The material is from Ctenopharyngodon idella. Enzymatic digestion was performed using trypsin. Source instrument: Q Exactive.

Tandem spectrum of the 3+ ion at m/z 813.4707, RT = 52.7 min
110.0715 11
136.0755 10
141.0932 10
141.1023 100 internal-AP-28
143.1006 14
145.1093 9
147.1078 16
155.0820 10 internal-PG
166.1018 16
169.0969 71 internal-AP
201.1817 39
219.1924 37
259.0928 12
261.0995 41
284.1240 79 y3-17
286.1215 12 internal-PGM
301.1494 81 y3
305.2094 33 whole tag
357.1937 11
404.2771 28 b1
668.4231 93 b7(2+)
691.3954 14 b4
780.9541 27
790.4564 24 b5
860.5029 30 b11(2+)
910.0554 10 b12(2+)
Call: [+304.2054]-VETGVLK[+304.2054]PGMVVTFAPAN
Match probability: 0.90
Mods: an iTRAQ 8-plex tag on the N-terminus and an iTRAQ 8-plex tag on K7 | Chemical formula: C97[13C]14H184N26[15N]2O30S | Mass error: +1.6 ppm | Bonds covered: 7 of 17 | Cleavage: one end was not made by the enzyme | Order taken from the database: E2-G4, L6-K7, P8-V11, T13-A15, P16-N18